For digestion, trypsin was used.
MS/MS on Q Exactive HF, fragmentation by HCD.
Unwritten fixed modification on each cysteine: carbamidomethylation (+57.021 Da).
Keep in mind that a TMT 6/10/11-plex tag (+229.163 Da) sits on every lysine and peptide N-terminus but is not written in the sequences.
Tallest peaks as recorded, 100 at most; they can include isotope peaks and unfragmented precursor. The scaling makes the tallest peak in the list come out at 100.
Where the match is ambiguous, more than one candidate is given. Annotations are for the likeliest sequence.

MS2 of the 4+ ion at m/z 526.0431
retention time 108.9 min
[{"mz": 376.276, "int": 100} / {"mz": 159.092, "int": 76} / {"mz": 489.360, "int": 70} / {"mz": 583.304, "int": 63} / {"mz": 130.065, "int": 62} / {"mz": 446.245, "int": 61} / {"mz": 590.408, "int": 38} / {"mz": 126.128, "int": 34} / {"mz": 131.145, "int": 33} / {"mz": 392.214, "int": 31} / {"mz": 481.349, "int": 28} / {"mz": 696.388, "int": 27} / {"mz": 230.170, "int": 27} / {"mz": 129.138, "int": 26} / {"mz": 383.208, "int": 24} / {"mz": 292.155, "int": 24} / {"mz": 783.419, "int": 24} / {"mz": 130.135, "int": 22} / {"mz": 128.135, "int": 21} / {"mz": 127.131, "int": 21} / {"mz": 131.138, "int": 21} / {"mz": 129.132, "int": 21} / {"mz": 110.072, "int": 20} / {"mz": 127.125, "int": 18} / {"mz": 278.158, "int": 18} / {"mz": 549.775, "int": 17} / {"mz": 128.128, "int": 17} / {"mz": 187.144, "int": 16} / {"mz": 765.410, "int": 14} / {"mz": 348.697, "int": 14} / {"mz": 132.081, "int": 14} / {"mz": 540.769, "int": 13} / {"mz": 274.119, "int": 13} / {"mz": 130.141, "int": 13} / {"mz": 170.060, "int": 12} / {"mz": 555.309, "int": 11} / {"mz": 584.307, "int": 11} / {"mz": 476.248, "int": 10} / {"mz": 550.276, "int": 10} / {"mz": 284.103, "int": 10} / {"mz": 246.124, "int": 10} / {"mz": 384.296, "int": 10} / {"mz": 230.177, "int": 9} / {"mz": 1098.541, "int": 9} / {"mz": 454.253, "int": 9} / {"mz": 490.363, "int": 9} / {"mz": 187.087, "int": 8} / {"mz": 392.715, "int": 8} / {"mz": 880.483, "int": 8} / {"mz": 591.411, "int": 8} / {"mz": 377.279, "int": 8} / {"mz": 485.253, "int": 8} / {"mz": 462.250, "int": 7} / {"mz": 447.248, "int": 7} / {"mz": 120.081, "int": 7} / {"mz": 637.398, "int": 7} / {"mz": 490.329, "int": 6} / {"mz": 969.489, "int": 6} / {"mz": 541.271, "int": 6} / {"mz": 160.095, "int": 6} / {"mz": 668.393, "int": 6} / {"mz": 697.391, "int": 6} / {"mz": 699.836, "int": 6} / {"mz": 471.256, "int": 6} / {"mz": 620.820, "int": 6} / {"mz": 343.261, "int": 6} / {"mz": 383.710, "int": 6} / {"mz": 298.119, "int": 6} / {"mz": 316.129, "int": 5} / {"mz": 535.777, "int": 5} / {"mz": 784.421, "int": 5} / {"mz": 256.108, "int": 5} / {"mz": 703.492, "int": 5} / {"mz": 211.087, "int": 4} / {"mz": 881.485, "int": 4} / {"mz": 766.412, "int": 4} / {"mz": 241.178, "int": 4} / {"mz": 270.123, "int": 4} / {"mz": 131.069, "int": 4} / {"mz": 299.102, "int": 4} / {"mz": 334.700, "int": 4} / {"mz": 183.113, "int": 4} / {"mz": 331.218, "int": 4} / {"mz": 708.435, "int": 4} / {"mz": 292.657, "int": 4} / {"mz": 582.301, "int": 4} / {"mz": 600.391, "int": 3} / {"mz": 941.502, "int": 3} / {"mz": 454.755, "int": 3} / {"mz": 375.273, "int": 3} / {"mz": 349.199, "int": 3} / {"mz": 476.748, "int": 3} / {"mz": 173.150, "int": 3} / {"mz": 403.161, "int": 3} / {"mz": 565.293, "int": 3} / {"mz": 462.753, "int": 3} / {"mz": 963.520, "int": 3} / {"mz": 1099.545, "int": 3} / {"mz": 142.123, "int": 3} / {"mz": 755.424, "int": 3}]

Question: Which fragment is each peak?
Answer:
mz,ion
376.276,y1 +K
489.360,y2 +I
590.408,y3 +T
703.492,y4 +L
331.218,b1 +T
446.245,b2 +D
583.304,b3 +H
292.155,b3 2+
696.388,b4 +L
348.697,b4 2+
783.419,b5 +S
392.214,b5 2+
485.253,b6 2+ +W
1098.541,b7 +E
549.775,b7 2+
699.836,b9 2+ +WN
565.293,b3-H2O
765.410,b5-H2O
383.208,b5-H2O 2+
476.248,b6-H2O 2+
540.769,b7-H2O 2+
555.309,a3
668.393,a4
755.424,a5
246.124,internal SW-CO
256.108,internal SW-H2O
274.119,internal SW
298.119,internal WE-H2O
316.129,internal WE
403.161,internal SWE
110.072,Imm-H
159.092,Imm-W
230.170,cleaved tag
126.128,reporter ion
127.125,reporter ion
127.131,reporter ion
128.128,reporter ion
128.135,reporter ion
129.132,reporter ion
129.138,reporter ion
130.135,reporter ion
130.141,reporter ion
131.138,reporter ion
131.145,reporter ion
160.095,Imm-W isotope
292.657,b3 2+ isotope
349.199,b4 2+ isotope
377.279,y1 isotope
383.710,b5-H2O 2+ isotope
392.715,b5 2+ isotope
447.248,b2 isotope
476.748,b6-H2O 2+ isotope
490.363,y2 isotope
541.271,b7-H2O 2+ isotope
550.276,b7 2+ isotope
584.307,b3 isotope
591.411,y3 isotope
697.391,b4 isotope
766.412,b5-H2O isotope
784.421,b5 isotope
1099.545,b7 isotope

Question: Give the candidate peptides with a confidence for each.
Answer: TDHLSWEWNLTIK (prob. 0.99)

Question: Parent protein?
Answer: Rho GDP-dissociation inhibitor 1 (ARHGDIA, P52565), residues 187 to 199.